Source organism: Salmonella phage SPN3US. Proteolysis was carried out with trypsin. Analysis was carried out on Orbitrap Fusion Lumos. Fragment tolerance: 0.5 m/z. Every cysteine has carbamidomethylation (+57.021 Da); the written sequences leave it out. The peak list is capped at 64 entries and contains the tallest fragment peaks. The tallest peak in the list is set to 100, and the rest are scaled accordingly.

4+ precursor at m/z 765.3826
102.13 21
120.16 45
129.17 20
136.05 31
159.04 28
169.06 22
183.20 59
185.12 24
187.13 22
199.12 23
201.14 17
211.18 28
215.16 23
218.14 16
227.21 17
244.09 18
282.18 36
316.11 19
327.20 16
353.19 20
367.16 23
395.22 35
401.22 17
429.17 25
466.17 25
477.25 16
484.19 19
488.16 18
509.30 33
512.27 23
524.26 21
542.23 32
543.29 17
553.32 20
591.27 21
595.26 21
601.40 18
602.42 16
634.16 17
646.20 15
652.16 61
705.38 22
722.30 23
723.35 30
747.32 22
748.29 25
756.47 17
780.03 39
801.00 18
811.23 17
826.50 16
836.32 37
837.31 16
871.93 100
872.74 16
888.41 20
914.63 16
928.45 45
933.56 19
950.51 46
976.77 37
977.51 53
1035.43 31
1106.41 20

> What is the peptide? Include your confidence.
FPAIIYGGSEAPIAIELDHDQVMNMQAK
Confidence: 0.99
Other candidates: n/a

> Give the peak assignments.
120.16: imm(F), 136.05: imm(Y), 201.14: y2-NH3, 218.14: y2, 316.11: b3, 429.17: b4, 477.25: y4, 524.26: b5-H2O, 542.23: b5, 591.27: y5, 601.40: y10++, 705.38: b6, 722.30: y6, 780.03: y13++, 836.32: y14++, 871.93: y15++ or b17++, 888.41: b9-H2O, 928.45: y16++, 976.77: y17++, 1035.43: b10, 1106.41: b11